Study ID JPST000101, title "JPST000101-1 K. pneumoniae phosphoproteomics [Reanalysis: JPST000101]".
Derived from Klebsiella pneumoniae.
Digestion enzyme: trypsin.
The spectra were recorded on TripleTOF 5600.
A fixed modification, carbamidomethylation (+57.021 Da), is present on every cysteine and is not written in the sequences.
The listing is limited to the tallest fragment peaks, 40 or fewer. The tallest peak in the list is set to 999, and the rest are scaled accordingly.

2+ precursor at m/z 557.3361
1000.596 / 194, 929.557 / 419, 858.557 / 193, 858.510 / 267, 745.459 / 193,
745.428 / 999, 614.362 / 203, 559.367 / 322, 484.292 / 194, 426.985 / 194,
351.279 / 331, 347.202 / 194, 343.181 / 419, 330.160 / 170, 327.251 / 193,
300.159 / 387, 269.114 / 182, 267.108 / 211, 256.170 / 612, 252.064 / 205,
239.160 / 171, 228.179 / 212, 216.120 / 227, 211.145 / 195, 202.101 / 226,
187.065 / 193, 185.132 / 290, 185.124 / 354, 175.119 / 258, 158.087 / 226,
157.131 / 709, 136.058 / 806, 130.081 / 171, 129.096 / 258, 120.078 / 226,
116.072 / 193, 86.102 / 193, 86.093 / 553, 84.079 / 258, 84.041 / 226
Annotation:
175.119 y_1
185.132 b_2
228.179 a_3
256.170 b_3
300.159 int IGE
559.367 y_5
745.428 y_7
858.510 y_8
929.557 y_9
1000.596 y_10
Proposed peptide: LAAIGELVTAR
Confidence: 0.99
Molecular formula: C49H88N14O15
Theoretical neutral mass: 1112.6554 Da
Intensity explained: 33%
Bond coverage: 6 of 10